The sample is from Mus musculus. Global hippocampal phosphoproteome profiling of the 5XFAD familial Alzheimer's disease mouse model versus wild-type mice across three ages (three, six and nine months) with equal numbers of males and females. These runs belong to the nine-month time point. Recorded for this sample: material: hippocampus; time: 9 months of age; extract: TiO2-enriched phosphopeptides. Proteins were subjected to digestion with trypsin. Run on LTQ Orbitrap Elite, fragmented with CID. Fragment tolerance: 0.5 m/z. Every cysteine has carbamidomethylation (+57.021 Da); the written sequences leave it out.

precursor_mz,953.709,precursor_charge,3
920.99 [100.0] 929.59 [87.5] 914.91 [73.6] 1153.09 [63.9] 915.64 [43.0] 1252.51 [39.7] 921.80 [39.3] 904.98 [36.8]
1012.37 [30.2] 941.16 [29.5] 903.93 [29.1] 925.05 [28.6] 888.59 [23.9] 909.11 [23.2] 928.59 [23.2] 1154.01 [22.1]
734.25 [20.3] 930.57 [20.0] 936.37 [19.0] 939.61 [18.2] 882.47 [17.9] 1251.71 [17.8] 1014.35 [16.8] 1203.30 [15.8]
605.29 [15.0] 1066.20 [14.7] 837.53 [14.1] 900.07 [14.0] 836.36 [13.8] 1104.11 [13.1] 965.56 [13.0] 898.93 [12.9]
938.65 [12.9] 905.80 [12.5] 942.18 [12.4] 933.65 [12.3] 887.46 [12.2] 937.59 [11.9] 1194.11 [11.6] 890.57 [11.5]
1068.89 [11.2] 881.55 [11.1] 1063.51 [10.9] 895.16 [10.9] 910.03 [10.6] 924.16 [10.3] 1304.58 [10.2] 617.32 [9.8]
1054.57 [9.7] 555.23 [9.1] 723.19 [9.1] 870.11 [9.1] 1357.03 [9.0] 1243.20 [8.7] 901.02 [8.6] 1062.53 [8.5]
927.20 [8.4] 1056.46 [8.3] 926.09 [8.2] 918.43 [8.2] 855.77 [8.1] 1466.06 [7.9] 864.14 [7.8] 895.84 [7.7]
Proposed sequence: ENIPTPALES(ph)TES(ph)S(ph)NTTIEDEDVK
Confidence: doubtful
Runners-up: ENIPTPALES(ph)TES(ph)SNT(ph)TIEDEDVK - doubtful; ENIPTPALEST(ph)ES(ph)S(ph)NTTIEDEDVK - doubtful; ENIPTPALES(ph)TES(ph)SNTT(ph)IEDEDVK - doubtful
The doubt is over which residue is modified.
Precursor neutral mass: 2858.105 Da
Fragment assignments, assuming the first: 920.99 (precursor-H3PO4³⁺) | 1153.09 (y(19)²⁺) | 1012.37 (y(16)²⁺) | 734.25 (y(6)) | 1014.35 (b(18)-H3PO4²⁺) | 605.29 (y(5)) | 836.36 (b(8)) | 1104.11 (y(19)-H3PO4²⁺ or y(18)²⁺) | 965.56 (b(9)) | 898.93 (y(15)-H3PO4²⁺) | 1068.89 (y(17)²⁺) | 1063.51 (b(18)²⁺) | 1054.57 (b(18)-H2O²⁺) | 555.23 (b(5)) | 723.19 (b(7)) | 864.14 (y(14)²⁺)